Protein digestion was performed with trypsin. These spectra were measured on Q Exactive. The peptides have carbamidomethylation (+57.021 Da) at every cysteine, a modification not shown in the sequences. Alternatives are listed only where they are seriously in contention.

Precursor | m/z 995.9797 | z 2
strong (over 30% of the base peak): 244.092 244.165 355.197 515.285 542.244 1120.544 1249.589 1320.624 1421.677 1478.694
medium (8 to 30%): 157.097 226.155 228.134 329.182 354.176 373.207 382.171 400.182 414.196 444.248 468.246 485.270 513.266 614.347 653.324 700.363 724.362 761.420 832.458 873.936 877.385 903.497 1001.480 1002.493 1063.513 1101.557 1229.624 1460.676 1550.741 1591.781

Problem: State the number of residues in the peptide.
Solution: The peptide is 21 residues long.

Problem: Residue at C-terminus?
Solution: Lysine (K)

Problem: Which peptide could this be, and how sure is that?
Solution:
#1 GVAGDLGTAEGCAAFVAAEPK [99%]

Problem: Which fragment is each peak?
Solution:
157.097,b2
226.155,y2-H2O
228.134,b3
244.092,int AGD
244.165,y2
355.197,y3-H2O
373.207,y3
382.171,b5-H2O
400.182,b5
444.248,y4
485.270,a6
513.266,b6
515.285,y5
614.347,y6
653.324,b8-H2O
724.362,b9-H2O
761.420,y7
832.458,y8
903.497,y9
1063.513,y10
1120.544,y11
1249.589,y12
1320.624,y13
1421.677,y14
1460.676,y15-H2O
1478.694,y15
1591.781,y16

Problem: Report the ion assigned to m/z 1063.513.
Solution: You are looking at y10 at m/z 1063.513, which corresponds to the last 10 residues (CAAFVAAEPK), charge 1+.

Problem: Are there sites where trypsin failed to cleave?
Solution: None were missed.

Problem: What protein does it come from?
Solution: Probable short-chain dehydrogenase (PA1344, Q9I400), residues 62 to 82.